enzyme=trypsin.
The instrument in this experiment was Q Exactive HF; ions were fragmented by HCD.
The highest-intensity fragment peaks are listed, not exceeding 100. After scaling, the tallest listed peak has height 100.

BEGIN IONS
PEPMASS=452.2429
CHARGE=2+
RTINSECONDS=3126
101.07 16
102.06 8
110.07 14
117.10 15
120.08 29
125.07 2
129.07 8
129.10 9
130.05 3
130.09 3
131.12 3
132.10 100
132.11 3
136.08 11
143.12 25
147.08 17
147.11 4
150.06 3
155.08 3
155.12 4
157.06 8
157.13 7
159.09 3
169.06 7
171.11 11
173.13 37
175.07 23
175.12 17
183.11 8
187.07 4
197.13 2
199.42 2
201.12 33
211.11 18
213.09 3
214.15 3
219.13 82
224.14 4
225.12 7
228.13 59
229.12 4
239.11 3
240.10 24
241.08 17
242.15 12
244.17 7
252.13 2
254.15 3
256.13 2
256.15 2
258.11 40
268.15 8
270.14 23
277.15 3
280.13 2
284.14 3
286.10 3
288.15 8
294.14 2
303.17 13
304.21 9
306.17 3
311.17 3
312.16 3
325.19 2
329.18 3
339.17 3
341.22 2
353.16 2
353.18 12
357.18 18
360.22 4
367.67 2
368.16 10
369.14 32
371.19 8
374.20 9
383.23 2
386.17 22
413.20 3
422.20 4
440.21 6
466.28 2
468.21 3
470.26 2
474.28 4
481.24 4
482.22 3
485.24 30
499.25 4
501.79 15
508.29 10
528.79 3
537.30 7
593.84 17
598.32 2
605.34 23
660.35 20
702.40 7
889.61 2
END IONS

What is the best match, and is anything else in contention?
1. VQEQLSSL | 0.99

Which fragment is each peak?
101.07  imm(Q)
102.06  imm(E)
132.10  y1
201.12  y2-H2O
211.11  b2-NH3
219.13  y2
228.13  b2
288.15  y3-H2O
306.17  y3
329.18  a3
339.17  b3-H2O
353.18  internal EQL-H2O
357.18  b3
368.16  internal QEQ-H2O
371.19  internal EQL
386.17  internal QEQ
468.21  b4-NH3
485.24  b4
499.25  internal QEQL
598.32  b5

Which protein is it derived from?
Laminin subunit alpha-5 (LAMA5, O15230), residues 2352 to 2359.

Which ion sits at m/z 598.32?
The ion b5 gives the peak at m/z 598.32; it corresponds to the first 5 residues (VQEQL), charge 1+.